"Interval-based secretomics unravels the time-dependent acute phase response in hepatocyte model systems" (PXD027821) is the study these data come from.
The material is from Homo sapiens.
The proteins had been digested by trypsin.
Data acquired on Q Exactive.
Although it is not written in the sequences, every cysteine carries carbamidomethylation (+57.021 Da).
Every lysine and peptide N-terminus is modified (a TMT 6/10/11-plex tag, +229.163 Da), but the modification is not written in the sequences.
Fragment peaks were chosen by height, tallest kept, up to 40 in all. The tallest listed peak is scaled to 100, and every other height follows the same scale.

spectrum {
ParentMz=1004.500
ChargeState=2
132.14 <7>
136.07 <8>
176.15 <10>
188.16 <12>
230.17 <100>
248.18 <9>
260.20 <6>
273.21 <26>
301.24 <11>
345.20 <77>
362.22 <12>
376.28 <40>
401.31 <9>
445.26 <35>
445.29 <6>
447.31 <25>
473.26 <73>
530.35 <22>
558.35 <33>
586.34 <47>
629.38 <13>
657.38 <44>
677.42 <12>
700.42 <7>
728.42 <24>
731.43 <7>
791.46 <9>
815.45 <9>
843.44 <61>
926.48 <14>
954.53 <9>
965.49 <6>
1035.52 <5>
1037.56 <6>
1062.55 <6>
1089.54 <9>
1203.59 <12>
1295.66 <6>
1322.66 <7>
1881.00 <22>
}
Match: DQLAADM[Oxidation]YNFM[Oxidation]AK (99%)
Molecular formula: C82[13C]8H140N18[15N]2O27S2; Theoretical neutral mass: 2006.9847 Da; Intensity explained: 79%; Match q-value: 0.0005; Source protein: Rho GTPase-activating protein 17 (ARHGAP17, Q68EM7); Location: 192-204; Species: Homo sapiens; Neutral mass: 2006.985 Da; Order not shown by the fragments: M7-M11
Annotation:
| m/z | ion |
|---|---|
| 230.17 | intact tag |
| 345.20 | b1 |
| 376.28 | y1 |
| 445.26 | a2 |
| 447.31 | y2 |
| 473.26 | b2 |
| 530.35 | y3-CH4SO |
| 558.35 | a3 |
| 586.34 | b3 |
| 629.38 | a4 |
| 657.38 | b4 |
| 677.42 | y4-CH4SO |
| 700.42 | a5 |
| 728.42 | b5 |
| 791.46 | y5-CH4SO |
| 815.45 | a6 |
| 843.44 | b6 |
| 926.48 | b7-CH4SO |
| 954.53 | y6-CH4SO |
| 1089.54 | b8-CH4SO |
| 1203.59 | b9-CH4SO |